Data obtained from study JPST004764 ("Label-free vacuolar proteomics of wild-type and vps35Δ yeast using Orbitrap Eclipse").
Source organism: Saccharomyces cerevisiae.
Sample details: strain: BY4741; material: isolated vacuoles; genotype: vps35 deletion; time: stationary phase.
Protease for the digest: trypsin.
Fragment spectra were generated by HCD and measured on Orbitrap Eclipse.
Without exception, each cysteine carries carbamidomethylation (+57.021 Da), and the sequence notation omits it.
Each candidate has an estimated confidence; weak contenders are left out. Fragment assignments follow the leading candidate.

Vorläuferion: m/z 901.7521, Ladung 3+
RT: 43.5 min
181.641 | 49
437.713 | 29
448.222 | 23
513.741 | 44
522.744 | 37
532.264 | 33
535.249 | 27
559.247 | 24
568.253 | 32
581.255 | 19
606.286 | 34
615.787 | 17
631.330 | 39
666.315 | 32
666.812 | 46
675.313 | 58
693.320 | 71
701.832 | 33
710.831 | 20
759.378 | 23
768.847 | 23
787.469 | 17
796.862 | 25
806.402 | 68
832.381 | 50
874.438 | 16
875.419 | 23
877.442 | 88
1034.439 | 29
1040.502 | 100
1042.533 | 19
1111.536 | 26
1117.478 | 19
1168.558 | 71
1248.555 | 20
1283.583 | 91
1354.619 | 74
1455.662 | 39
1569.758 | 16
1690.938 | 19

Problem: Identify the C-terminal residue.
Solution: K (lysine).

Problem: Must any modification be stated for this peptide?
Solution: No, there is none to report.

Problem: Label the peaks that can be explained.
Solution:
448.222  y3 +WDK
535.249  y4 +S
606.286  y5 +A
693.320  y6 +S
806.402  y7 +L
877.442  y8 +A
1040.502  y9 +Y
1111.536  y10 +A
1168.558  y11 +G
1283.583  y12 +D
1354.619  y13 +A
1455.662  y14 +T
532.264  b5
631.330  b6 +V
759.378  b7 +Q
437.713  b8^2 +D
1034.439  b9 +C
568.253  b10^2 +T
1248.555  b11 +L
675.313  b12^2 +T
710.831  b13^2 +A
796.862  b15^2 +DG
832.381  b16^2 +A
1117.478  b10-H2O
559.247  b10-H2O^2
615.787  b11-H2O^2
666.315  b12-H2O^2
666.812  b12-NH3^2
701.832  b13-H2O^2

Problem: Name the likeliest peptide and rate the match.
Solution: GHSHIVQDCTLTADGAYALSASWDK 99%

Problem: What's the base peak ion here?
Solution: m/z 1040.502 is assigned as y9, that is, the last 9 residues (YALSASWDK), charge 1+.

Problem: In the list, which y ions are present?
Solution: y3, y4, y5, y6, y7, y8, y9, y10, y11, y12, y13 and y14.

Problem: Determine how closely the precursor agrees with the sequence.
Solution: Error -1.9 ppm vs. calculated m/z 901.7538.